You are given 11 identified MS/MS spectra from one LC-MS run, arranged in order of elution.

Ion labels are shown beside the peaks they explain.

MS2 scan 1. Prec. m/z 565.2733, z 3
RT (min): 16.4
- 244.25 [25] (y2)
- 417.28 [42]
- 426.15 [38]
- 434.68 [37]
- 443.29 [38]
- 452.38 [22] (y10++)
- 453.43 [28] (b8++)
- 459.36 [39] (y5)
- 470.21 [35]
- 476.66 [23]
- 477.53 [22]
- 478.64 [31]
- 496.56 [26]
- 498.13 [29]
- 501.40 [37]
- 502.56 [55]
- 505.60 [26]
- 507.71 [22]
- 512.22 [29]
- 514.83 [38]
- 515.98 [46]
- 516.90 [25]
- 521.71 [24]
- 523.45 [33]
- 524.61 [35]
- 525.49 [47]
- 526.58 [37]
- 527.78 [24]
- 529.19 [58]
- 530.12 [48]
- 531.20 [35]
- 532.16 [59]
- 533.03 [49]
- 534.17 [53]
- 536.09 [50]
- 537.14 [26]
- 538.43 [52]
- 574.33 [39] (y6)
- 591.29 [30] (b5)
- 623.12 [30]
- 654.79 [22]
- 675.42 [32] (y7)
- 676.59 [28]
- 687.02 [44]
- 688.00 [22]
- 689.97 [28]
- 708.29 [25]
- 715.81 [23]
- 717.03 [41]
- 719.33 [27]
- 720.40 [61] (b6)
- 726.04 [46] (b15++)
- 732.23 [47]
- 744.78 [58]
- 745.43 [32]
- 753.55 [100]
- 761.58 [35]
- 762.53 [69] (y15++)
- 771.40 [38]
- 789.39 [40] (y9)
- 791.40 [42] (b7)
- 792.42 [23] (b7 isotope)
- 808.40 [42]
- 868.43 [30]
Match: AVKEYEANGGTDSGAPK
Confidence: 99%

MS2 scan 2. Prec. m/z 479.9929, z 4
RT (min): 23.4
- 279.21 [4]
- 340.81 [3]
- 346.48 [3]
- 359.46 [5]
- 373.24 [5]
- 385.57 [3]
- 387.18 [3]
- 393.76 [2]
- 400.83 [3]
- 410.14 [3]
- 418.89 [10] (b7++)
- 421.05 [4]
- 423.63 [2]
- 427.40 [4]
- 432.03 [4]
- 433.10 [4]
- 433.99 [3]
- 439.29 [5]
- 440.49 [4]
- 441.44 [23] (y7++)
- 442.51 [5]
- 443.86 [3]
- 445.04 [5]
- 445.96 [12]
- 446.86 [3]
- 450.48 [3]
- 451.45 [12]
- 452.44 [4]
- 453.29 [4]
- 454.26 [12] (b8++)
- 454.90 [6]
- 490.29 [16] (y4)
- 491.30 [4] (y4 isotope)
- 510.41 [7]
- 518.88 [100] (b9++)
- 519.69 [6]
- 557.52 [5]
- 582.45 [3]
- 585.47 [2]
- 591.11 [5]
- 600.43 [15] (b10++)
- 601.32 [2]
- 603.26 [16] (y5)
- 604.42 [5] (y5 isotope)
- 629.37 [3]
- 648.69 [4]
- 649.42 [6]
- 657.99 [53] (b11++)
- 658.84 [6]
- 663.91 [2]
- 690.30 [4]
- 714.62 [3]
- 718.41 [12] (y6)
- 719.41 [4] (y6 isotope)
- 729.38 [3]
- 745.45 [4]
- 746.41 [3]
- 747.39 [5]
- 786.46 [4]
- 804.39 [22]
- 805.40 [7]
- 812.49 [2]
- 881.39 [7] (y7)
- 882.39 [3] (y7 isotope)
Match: KRPQPDNAEYDINQTK
Confidence: 99%

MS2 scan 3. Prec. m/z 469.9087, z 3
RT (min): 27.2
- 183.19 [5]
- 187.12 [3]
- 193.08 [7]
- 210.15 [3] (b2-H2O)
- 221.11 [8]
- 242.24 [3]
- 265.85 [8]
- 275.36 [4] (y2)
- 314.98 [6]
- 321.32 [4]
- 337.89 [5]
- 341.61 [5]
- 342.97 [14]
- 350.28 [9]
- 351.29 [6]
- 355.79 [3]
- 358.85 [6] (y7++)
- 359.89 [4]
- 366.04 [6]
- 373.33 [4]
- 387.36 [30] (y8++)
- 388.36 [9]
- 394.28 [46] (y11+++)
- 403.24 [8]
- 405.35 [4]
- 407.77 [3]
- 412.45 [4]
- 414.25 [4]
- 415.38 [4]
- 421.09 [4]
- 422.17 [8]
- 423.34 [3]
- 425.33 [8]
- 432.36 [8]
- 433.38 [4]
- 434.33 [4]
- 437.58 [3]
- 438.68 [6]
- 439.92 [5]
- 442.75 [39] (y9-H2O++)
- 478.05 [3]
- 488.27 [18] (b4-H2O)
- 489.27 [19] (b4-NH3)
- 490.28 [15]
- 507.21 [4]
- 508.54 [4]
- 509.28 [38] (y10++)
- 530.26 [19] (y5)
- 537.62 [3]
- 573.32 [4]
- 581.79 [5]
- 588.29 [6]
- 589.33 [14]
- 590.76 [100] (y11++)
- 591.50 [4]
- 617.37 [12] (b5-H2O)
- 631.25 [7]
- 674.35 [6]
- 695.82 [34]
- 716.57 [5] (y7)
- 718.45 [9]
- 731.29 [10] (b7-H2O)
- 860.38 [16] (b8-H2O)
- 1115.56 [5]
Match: QVYDEGGEAAIKK
Confidence: 99%

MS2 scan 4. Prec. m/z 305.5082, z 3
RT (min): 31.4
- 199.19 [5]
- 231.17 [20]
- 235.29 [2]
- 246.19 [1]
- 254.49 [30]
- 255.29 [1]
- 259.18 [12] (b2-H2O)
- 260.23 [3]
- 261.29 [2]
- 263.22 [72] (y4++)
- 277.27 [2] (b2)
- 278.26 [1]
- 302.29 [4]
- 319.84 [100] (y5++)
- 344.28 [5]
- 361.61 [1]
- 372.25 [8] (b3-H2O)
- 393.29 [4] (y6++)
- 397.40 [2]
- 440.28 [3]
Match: EFLQHIK
Confidence: 99%

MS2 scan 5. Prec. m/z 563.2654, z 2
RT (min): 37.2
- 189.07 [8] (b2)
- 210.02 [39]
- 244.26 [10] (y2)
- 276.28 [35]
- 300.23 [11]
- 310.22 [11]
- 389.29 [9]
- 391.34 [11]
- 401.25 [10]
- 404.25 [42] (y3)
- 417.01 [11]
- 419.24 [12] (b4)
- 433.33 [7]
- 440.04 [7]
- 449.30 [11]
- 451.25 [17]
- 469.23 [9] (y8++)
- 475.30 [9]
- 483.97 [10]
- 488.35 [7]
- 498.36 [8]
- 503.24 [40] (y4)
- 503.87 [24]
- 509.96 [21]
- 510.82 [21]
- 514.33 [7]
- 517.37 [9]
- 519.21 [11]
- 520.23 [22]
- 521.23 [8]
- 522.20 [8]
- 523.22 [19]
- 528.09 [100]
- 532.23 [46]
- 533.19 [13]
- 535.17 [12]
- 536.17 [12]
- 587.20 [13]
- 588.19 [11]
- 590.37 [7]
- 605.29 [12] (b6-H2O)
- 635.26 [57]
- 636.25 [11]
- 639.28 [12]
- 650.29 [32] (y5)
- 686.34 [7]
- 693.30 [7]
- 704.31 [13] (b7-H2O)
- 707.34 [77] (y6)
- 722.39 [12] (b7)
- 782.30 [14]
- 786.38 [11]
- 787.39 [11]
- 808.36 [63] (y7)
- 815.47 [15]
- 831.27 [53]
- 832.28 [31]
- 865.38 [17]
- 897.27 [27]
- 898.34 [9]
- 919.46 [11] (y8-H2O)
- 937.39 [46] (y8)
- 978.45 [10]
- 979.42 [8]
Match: TSETGFVC[Carbamidomethyl]PK
Confidence: 99%

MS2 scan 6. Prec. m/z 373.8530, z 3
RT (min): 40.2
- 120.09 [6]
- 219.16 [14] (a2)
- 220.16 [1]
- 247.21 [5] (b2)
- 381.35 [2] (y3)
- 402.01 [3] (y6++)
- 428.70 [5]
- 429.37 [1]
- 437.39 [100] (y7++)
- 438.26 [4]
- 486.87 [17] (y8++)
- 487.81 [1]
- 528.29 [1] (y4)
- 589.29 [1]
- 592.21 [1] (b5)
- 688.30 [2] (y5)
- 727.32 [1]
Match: FVANC[Carbamidomethyl]FPHK
Confidence: 99%

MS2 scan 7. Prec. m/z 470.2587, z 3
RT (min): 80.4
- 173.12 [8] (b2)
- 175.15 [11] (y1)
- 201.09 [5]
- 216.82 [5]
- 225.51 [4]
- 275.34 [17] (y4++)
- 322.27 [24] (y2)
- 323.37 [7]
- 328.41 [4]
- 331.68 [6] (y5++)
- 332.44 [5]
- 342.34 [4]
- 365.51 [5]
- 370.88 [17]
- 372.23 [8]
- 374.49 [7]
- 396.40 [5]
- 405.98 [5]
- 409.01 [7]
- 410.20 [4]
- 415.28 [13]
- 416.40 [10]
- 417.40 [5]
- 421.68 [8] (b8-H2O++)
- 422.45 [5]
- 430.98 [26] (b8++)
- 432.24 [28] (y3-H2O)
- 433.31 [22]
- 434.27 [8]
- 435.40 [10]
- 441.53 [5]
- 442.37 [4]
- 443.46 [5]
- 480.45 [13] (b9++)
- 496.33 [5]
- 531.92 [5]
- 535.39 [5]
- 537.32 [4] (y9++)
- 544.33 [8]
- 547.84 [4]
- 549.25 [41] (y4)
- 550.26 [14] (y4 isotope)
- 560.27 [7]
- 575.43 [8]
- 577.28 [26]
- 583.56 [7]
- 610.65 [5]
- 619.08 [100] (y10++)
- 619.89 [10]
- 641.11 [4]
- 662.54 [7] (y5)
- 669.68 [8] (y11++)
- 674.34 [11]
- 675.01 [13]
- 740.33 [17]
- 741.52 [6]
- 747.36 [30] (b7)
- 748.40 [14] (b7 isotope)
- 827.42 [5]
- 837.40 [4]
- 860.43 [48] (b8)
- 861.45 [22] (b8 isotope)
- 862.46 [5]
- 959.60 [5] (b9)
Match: ATYKPADLVQFR
Confidence: 99%

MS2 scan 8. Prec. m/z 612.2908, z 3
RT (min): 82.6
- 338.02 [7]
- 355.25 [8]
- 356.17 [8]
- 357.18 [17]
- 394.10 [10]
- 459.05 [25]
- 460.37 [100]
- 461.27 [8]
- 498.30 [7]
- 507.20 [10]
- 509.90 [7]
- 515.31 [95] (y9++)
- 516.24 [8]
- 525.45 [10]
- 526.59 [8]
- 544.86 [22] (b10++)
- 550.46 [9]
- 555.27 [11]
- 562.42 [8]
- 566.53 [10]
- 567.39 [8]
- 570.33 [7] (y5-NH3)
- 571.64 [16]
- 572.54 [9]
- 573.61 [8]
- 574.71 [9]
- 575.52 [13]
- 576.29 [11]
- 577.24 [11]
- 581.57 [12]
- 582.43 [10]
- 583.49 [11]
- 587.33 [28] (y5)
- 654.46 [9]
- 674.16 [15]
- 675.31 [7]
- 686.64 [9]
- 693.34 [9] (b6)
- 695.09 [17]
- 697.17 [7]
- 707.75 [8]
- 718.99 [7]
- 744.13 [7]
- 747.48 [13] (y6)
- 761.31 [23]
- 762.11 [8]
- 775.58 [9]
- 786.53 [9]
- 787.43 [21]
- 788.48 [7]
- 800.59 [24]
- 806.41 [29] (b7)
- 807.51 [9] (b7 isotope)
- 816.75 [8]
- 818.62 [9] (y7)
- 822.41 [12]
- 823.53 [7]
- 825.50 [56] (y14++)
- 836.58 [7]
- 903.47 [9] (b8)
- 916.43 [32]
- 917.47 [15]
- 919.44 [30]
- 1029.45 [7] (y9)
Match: GQPYC[Carbamidomethyl]SLPNAC[Carbamidomethyl]PLTTR
Confidence: 99%

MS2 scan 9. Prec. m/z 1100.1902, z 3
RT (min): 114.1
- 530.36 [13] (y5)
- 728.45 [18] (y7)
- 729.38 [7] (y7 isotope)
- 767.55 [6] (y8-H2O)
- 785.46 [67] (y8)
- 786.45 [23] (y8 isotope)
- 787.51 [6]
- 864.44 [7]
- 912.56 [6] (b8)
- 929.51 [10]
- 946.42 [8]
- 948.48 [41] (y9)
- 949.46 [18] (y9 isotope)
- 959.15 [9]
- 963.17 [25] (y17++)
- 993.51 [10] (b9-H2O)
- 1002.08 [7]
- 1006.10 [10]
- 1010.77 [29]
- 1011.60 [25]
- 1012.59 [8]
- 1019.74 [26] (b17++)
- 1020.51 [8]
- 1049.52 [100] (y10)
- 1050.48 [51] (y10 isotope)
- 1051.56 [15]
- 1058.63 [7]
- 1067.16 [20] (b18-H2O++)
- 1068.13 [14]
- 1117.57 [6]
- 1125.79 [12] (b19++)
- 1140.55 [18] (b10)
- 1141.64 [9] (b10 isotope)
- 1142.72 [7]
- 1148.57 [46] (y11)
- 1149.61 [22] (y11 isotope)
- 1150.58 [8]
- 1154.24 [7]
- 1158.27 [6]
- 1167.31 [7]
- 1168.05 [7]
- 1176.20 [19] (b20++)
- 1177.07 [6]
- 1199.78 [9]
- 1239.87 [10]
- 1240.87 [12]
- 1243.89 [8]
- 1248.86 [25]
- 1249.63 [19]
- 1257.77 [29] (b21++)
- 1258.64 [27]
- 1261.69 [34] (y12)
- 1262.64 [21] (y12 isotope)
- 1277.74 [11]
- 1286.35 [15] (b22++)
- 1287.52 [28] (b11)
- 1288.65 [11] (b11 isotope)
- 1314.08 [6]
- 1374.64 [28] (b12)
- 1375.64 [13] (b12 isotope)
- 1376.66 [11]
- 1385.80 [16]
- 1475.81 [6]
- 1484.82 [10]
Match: FPHPGTQFVEFSPC[Carbamidomethyl]ENYLVTYGPTPTGQK
Confidence: 90%

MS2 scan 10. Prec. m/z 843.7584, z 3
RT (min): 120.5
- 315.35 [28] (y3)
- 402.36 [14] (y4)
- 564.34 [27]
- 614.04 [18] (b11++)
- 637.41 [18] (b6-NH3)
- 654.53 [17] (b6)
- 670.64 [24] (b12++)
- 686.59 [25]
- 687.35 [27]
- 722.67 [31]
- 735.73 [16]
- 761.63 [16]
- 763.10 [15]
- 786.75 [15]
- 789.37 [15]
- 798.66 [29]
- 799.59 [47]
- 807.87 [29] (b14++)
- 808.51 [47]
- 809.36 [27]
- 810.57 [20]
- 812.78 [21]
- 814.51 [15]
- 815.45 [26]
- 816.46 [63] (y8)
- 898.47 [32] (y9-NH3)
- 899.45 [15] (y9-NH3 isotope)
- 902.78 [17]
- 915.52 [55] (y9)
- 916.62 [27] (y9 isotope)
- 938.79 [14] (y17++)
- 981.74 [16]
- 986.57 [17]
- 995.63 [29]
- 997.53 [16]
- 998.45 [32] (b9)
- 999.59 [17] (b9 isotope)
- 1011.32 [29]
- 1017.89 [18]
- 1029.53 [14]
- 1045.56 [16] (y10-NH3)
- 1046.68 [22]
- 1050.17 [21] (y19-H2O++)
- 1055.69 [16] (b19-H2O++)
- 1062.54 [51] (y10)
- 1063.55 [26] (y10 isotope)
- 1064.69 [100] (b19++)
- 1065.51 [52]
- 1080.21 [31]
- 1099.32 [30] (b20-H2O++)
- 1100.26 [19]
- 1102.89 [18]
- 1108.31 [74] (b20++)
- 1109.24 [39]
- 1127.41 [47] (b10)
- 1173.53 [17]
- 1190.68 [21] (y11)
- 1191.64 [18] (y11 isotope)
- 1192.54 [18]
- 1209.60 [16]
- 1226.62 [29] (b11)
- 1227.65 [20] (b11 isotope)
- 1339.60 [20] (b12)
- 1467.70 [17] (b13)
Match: QANVQLTENEVIQFVNDNASPAK
Confidence: 99%

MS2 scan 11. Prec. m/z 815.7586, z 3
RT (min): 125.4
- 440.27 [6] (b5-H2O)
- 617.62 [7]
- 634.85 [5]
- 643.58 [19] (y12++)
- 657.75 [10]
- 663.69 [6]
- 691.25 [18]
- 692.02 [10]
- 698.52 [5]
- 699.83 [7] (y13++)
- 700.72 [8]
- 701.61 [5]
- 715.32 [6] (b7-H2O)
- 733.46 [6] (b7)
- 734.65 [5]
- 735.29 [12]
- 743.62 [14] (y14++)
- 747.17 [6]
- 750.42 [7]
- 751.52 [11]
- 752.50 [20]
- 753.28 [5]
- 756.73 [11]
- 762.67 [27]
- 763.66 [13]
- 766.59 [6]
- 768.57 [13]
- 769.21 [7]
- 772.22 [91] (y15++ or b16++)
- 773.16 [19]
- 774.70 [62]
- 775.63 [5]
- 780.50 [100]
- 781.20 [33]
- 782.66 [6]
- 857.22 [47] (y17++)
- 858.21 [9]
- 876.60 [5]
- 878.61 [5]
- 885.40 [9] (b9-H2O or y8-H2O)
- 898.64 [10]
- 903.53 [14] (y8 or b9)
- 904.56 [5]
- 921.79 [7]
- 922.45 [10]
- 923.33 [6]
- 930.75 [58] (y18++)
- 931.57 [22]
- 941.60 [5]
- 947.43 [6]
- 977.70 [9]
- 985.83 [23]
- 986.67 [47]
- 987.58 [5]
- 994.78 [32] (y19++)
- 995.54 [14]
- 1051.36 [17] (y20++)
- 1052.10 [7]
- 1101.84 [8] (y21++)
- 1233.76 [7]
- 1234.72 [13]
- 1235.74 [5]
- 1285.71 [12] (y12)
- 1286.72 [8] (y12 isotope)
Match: DGATLQM[Oxidation]GIGSIPDAVLAALHNHK
Confidence: 90%

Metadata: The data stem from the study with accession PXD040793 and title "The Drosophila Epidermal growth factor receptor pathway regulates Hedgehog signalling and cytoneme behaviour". The biological source of the sample is Drosophila melanogaster. Experimental condition: material: whole larvae; genotype: act-Gal4, Gal80ts > UAS-Ihog-RFP; treatment: RFP-Trap pull-down of Ihog-RFP; time: 18 h transgene expression; extract: RFP-Trap immunoprecipitate. The sample was digested using trypsin. The fragmentation method was CID, and the measurements were made on LTQ Orbitrap Velos. Fragment tolerance: 0.5 m/z.